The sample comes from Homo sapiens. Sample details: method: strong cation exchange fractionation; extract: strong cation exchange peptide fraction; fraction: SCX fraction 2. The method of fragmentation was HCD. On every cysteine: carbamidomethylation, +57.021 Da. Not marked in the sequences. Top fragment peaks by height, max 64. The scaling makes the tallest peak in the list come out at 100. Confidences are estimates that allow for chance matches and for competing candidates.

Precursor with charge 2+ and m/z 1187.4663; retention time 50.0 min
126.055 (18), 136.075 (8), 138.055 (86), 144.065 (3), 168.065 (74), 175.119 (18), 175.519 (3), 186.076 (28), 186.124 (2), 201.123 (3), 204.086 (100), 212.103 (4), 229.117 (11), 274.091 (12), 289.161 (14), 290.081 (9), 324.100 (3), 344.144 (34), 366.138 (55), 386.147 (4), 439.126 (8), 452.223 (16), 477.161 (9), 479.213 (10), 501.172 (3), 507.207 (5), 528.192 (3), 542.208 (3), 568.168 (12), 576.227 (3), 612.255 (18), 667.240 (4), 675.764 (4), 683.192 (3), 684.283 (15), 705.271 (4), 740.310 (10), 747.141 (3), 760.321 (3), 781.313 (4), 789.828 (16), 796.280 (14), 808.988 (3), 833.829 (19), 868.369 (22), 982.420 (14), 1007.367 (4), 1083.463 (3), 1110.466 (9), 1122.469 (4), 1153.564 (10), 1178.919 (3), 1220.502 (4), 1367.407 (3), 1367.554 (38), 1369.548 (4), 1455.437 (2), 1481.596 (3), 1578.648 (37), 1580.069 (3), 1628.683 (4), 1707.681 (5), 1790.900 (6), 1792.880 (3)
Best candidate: DIDYCEPNPCQNGAQCYNR
Probability: 99%
Next best: none in contention
Modified residues: only the fixed ones
Precursor mass error: -1.2 ppm
Matched intensity: 42%
Bonds covered: 15 of 18
Source protein: Protein jagged-1 (JAG1, P78504)
Location: 525-543
Precursor neutral mass: 2372.918 Da
Order not fixed by the main ion series: D1-I2, P9-C10, G13-A14
Fragment matches: 175.119 = y1; 289.161 = y2; 452.223 = y3; 612.255 = y4; 740.310 = y5; 868.369 = y7; 982.420 = y8; 1110.466 = y9; 1367.554 = y11; 684.283 = y11^2; 1481.596 = y12; 1578.648 = y13; 789.828 = y13^2; 1707.681 = y14; 229.117 = b2; 344.144 = b3; 507.207 = b4; 667.240 = b5; 796.280 = b6; 1007.367 = b8; 675.764 = y11-NH3^2; 781.313 = y13-NH3^2; 201.123 = a2; 479.213 = a4; 386.147 = internal-PCQ; 439.126 = internal-DYC; 501.172 = internal-CEPN; 568.168 = internal-DYCE; 136.075 = imm Y